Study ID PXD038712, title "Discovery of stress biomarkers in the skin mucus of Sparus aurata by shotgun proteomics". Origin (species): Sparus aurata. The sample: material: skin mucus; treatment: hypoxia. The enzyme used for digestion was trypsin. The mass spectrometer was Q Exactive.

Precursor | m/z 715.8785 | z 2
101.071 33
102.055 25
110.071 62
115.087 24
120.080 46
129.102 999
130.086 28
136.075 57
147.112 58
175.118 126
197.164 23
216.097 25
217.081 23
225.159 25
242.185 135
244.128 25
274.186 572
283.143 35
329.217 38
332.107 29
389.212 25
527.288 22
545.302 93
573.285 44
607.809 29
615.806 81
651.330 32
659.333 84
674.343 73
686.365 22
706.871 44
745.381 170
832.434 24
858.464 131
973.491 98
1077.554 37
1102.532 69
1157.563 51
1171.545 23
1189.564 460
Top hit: LKSEDLAEGVDVR [0.99]
Molecular formula: C60H103N17O23
Calculated mass: 1429.7413 Da
Intensity explained: 60%
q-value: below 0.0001
Protein match: AHNAK nucleoprotein (AHNAK, A0A671VWS5)
Position in protein: 79-91
Residues the ladder does not order: G9-V10
Interpreted peaks:
- 102.06: imm. E
- 175.12: y1
- 217.08: int. SE
- 225.16: b2-NH3
- 242.19: b2
- 274.19: y2
- 329.22: b3
- 332.11: int. SED
- 389.21: y3
- 527.29: y5-H2O
- 545.30: y5
- 573.29: b5
- 659.33: y12++
- 674.34: y6
- 686.37: b6
- 706.87: parent-H2O++
- 745.38: y7
- 858.46: y8
- 973.49: y9
- 1102.53: y10
- 1157.56: b11
- 1171.55: y11-H2O
- 1189.56: y11